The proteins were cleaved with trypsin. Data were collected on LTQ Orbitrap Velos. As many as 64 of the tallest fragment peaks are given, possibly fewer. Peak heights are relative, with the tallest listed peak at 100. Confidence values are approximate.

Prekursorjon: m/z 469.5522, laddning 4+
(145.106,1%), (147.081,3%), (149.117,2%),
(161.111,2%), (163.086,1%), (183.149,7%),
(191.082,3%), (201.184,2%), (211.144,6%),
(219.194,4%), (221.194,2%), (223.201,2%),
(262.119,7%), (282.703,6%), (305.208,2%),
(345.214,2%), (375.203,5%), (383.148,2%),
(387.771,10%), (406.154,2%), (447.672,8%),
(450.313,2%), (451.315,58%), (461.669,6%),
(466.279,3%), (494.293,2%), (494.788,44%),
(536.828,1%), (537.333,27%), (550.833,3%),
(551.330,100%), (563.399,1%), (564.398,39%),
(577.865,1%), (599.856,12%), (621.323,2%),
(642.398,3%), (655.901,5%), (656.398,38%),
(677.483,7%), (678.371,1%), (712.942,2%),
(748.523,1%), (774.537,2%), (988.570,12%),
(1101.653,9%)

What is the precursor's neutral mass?
It is 1874.180 Da, since (m/z − 1.00728) × 4 gives that value.

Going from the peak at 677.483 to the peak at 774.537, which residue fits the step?
The separation is 97.054, consistent with proline (P) at residue mass 97.053.

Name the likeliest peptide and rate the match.
(itraq8)-IRDLEGIPLLK(itraq8) (near certain)

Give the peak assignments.
183.149 internal-IP-CO, 211.144 internal-IP, 282.703 y2 2+, 345.214 b3 2+, 387.771 y4 2+, 451.315 y1, 466.279 b5 2+, 494.788 b6 2+, 551.330 b7 2+, 564.398 y2, 599.856 b8 2+, 642.398 y9-H2O 2+, 656.398 b9 2+, 677.483 y3, 712.942 b10 2+, 774.537 y4, 988.570 b6, 1101.653 b7

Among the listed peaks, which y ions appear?
y1, y2, y3 and y4.

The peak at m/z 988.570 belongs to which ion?
It is b6 at m/z 988.570: the first 6 residues (IRDLEG), charge 1+.

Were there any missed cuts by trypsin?
Total missed: 1 (after R2).